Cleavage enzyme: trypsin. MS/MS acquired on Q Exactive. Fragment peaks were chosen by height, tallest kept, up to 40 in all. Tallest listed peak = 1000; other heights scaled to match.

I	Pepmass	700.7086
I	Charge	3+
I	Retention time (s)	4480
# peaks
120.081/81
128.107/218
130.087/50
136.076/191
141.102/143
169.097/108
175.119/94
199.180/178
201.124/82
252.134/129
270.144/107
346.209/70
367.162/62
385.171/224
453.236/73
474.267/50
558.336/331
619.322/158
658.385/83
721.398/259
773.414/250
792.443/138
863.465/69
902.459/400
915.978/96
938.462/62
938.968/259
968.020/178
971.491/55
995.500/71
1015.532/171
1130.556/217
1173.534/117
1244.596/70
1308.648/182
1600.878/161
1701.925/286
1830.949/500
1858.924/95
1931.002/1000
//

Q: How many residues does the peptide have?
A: It has 20 residues.

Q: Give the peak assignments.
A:
175.12	y1
558.34	y6
721.40	y7
792.44	y8
863.47	y9
1600.88	y15
1701.93	y16
1830.95	y17
915.98	y17^2+
169.10	b2
270.14	b3
995.50	b9
619.32	b11^2+
252.13	b3-H2O
141.10	a2
136.08	imm. Y

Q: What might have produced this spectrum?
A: APTETIRPEIEAAYGALAAR
Certainty: 0.99
Alternative assignments: none close